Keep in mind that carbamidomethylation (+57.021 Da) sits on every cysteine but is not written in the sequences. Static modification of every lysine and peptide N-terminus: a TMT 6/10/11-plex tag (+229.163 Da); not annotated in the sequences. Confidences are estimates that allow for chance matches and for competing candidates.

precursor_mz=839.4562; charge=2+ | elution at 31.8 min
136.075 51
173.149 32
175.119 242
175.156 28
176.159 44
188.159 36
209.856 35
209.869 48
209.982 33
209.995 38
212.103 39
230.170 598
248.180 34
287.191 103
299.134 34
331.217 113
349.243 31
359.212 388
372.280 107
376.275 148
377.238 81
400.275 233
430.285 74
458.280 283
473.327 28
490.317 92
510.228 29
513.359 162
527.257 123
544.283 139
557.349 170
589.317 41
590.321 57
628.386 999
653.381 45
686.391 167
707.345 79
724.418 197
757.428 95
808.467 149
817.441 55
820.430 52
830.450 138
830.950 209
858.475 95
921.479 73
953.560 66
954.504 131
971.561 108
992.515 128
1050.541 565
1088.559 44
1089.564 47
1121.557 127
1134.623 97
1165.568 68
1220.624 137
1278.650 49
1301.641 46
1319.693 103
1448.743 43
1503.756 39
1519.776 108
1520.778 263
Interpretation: EVVEATLYPNSAR (prob. 0.99)
Elemental formula: C71[13C]4H121N18[15N]O24
Theoretical neutral mass: 1676.8936 Da
Explained intensity: 47%
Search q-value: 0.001
Termini: one end was not made by the enzyme
Order taken from the database: P9-A12
Fragment ions: 136.08 is imm Y, 175.12 is y1, 230.17 is whole tag, 299.13 is internal PNS, 331.22 is a1, 359.21 is b1, 430.29 is a2, 458.28 is b2, 527.26 is y5-17, 544.28 is y5, 557.35 is b3, 686.39 is b4, 707.35 is y6, 757.43 is b5, 820.43 is y7, 830.45 is p-18^2, 830.95 is p-18^2 13C, 858.48 is b6, 921.48 is y8, 971.56 is b7, 992.52 is y9, 1121.56 is y10, 1134.62 is b8, 1220.62 is y11, 1319.69 is y12

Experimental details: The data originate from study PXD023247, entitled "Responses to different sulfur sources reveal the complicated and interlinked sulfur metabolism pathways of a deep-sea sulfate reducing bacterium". Source species: Oceanidesulfovibrio marinus. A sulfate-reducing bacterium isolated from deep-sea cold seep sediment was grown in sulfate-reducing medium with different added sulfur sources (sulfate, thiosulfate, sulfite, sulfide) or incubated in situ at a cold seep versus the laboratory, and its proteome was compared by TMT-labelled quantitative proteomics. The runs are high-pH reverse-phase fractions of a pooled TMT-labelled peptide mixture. Sample conditions: run type: fraction series; strain: CS1; material: cells. The proteins had been digested by trypsin. Acquisition details: instrument Q Exactive Plus, fragmentation HCD.